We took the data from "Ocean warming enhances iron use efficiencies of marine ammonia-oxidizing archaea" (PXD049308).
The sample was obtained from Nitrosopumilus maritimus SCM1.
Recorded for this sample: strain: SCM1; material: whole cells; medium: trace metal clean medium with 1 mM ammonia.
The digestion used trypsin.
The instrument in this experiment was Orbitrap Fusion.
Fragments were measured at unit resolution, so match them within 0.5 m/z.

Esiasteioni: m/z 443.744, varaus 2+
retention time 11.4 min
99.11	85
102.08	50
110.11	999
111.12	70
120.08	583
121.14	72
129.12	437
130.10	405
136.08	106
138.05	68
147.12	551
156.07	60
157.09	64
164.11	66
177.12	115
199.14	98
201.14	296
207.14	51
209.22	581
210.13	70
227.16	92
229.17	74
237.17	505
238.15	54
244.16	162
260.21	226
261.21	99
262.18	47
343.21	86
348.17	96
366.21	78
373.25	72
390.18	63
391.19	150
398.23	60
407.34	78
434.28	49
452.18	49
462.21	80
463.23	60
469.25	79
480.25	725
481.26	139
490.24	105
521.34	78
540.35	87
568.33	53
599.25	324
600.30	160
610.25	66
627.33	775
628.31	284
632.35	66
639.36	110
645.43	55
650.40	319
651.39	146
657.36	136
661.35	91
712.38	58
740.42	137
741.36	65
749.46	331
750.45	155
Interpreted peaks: 147.12 [y1] | 260.21 [y2] | 407.34 [y3] | 521.34 [y4] | 650.40 [y5] | 749.46 [y6] | 237.17 [b2] | 366.21 [b3] | 480.25 [b4] | 627.33 [b5] | 740.42 [b6] | 129.12 [y1-H2O] | 390.18 [y3-NH3] | 632.35 [y5-H2O] | 348.17 [b3-H2O] | 462.21 [b4-H2O] | 610.25 [b5-NH3] | 209.22 [a2] | 712.38 [a6] | 120.08 [immonium F] | 481.26 [b4 isotope] | 628.31 [b5 isotope] | 651.39 [y5 isotope] | 741.36 [b6 isotope] | 750.45 [y6 isotope]
Peptide call: HVENFLK
Reliability: almost certain
Could also be: nothing close
Protein: peptidylprolyl isomerase (Nmar_0007, A9A4Z8)
Location: 59-65
Protein's organism: Nitrosopumilus maritimus